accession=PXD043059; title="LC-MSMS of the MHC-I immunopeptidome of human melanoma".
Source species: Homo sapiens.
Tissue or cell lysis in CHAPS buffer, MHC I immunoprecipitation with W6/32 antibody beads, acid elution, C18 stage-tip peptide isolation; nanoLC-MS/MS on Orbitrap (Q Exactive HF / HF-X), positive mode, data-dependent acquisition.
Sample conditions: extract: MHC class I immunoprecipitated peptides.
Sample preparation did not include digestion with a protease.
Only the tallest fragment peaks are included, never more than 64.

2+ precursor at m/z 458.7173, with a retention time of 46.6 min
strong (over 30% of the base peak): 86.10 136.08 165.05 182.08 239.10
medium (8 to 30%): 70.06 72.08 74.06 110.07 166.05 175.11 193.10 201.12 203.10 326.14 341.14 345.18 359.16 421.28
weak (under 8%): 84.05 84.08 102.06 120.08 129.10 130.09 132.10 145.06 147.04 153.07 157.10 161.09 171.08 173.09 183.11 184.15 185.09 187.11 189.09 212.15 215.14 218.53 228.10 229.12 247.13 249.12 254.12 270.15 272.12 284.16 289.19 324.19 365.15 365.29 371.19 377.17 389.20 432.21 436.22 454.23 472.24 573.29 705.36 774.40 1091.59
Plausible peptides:
  TTSSITSGY, confident
PTMs: none; Molecular formula: C38H61N9O17; Theoretical neutral mass: 915.4185 Da; Precursor mass error: +1.6 ppm; Bond coverage: 5 of 8; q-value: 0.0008; Organism: Homo sapiens; Observed mass: 915.420 Da; Residues whose order the peaks leave open: I5-T6
Fragment matches: y1 (182.08), y2 (239.10), y3 (326.14), b2 (203.10), b4 (377.17), b2-H2O (185.09), b3-H2O (272.12), b4-H2O (359.16), b5-H2O (472.24), b6-H2O (573.29), a1 (74.06), a2 (175.11), int SG (145.06), int TS-CO (161.09), int TS-H2O (171.08), int SI-H2O (183.11), int TS (189.09), int SI (201.12), int IT (215.14), int TSSI (389.20), immonium L/I (86.10), immonium Y (136.08)